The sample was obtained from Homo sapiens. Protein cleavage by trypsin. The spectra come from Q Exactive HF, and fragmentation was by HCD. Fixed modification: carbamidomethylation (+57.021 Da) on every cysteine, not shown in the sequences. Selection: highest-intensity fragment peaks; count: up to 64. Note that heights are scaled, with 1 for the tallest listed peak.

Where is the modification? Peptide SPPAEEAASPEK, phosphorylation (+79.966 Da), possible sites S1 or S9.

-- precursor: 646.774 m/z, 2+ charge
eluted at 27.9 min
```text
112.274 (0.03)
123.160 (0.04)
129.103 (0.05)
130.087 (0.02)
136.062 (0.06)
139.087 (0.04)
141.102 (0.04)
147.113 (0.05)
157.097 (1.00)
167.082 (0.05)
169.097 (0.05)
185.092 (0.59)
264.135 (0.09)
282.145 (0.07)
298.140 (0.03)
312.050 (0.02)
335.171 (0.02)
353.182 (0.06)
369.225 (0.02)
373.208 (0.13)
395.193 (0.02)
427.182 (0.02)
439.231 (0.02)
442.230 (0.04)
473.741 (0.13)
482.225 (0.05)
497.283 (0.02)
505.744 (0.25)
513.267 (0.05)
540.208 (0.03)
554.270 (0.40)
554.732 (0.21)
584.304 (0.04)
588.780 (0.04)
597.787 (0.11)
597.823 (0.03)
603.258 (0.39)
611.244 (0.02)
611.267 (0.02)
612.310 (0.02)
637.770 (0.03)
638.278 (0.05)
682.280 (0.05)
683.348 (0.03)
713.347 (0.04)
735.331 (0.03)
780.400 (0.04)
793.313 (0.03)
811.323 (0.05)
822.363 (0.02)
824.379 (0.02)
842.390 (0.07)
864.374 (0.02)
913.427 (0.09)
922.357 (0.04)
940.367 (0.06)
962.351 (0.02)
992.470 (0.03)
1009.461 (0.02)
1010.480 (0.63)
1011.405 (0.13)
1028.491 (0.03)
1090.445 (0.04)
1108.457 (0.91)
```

S9 accounts for b2 at 185.092, y11^2 at 603.258 and y10 at 1108.457, which S1 cannot do. S9 carries the modification: SPPAEEAAS(ph)PEK.

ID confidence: near certain
Peak labels: [(147.11, "y1"), (373.21, "y3"), (540.21, "y4"), (611.24, "y5"), (682.28, "y6"), (811.32, "y7"), (940.37, "y8"), (1011.41, "y9"), (1108.46, "y10"), (554.73, "y10^2"), (603.26, "y11^2"), (185.09, "b2"), (282.15, "b3"), (353.18, "b4"), (482.23, "b5"), (611.27, "b6"), (129.10, "y1-H2O"), (130.09, "y1-NH3"), (442.23, "y4-H3PO4"), (513.27, "y5-H3PO4"), (584.30, "y6-H3PO4"), (713.35, "y7-H3PO4"), (793.31, "y7-H2O"), (842.39, "y8-H3PO4"), (922.36, "y8-H2O"), (913.43, "y9-H3PO4"), (1010.48, "y10-H3PO4"), (1090.45, "y10-H2O"), (505.74, "y10-H3PO4^2"), (554.27, "y11-H3PO4^2"), (167.08, "b2-H2O"), (264.14, "b3-H2O"), (335.17, "b4-H2O"), (735.33, "b8-H2O"), (822.36, "b9-H3PO4"), (157.10, "a2"), (597.79, "precursor-H3PO4^2"), (637.77, "precursor-H2O^2"), (141.10, "internal PA-CO"), (169.10, "internal PA"), (298.14, "internal PAE"), (395.19, "internal PPAE"), (427.18, "internal PAEE")]